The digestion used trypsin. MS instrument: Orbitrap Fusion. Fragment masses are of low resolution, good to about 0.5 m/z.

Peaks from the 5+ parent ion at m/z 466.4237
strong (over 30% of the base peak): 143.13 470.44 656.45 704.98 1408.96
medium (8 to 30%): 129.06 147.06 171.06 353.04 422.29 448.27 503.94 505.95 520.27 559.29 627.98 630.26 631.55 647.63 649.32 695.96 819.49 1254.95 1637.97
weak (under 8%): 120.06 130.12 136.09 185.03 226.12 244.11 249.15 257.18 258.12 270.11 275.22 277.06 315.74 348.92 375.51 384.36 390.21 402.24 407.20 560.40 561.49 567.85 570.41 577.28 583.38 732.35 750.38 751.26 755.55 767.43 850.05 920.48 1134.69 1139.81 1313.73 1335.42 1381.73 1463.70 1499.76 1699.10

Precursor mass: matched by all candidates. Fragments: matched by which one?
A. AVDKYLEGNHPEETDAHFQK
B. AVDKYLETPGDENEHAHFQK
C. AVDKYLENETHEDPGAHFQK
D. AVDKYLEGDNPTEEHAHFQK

Answer: B

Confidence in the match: secure, 99%
Ion assignments: 120.06 = imm. F | 129.06 = y(1)-18 | 136.09 = imm. Y | 143.13 = a(2) | 147.06 = y(1) | 171.06 = b(2) | 257.18 = y(2)-18 | 275.22 = y(2) | 315.74 = y(5)^2 | 384.36 = y(6)^2 | 422.29 = y(3) | 470.44 = y(12)^3 | 503.94 = y(13)^3 | 505.95 = y(8)^2 | 559.29 = y(4) | 560.40 = y(4) 13C | 570.41 = y(9)^2 | 577.28 = b(5) | 627.98 = y(10)^2 | 630.26 = y(5) | 647.63 = y(11)-18^2 or y(11)-17^2 | 656.45 = y(11)^2 | 695.96 = y(12)-18^2 | 704.98 = y(12)^2 | 750.38 = y(6)-17 | 755.55 = y(13)^2 | 767.43 = y(6) | 819.49 = b(7) | 850.05 = b(15)^2 | 920.48 = b(8) | 1408.96 = y(12)